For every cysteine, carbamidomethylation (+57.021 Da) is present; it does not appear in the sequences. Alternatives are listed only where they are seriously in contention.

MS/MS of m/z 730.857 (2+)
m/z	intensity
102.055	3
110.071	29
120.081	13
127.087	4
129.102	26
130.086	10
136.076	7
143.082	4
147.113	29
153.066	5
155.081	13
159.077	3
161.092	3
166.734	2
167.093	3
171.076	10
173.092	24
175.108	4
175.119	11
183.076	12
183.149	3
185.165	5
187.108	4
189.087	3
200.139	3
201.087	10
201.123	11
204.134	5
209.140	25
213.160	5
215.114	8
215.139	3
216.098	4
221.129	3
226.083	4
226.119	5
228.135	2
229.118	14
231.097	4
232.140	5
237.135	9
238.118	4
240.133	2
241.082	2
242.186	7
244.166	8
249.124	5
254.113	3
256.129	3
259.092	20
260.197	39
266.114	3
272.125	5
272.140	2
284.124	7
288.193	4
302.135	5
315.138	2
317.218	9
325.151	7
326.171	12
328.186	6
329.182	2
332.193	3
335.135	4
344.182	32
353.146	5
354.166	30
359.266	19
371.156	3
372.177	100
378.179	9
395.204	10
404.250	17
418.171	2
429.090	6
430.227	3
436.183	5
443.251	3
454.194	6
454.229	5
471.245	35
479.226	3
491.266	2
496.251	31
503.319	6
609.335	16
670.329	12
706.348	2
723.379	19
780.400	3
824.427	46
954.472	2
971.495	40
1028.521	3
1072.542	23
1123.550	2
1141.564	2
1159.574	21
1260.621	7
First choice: EATSTFTNITYRG, 99%
PTMs: none
Chemical formula: C63H97N17O23
Monoisotopic mass: 1459.6943 Da
Explained intensity: 32%
Measured neutral mass: 1459.699 Da
Annotation: 232.140 = y2 +RG, 395.204 = y3 +Y, 496.251 = y4 +T, 609.335 = y5 +I, 723.379 = y6 +N, 824.427 = y7 +T, 971.495 = y8 +F, 1072.542 = y9 +T, 1159.574 = y10 +S, 1260.621 = y11 +T, 201.087 = b2 +EA, 302.135 = b3 +T, 215.114 = y2-NH3, 378.179 = y3-NH3, 479.226 = y4-NH3, 706.348 = y6-NH3, 954.472 = y8-NH3, 1141.564 = y10-H2O, 183.076 = b2-H2O, 284.124 = b3-H2O, 371.156 = b4-H2O, 102.055 = a1, 173.092 = a2, 329.182 = internal TNI, 430.227 = internal TNIT, 120.081 = Imm-F, 136.076 = Imm-Y

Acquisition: Sample source (organism): Homo sapiens. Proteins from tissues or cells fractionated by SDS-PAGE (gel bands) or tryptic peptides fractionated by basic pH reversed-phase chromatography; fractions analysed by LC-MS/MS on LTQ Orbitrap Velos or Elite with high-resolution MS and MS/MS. Sample details: clinical group: histologically normal; time: adult; material: platelets; extract: SDS-PAGE gel protein fractionation; method: gel fractionation, LTQ Orbitrap Velos; fraction: 14. Peptide fragmentation: HCD.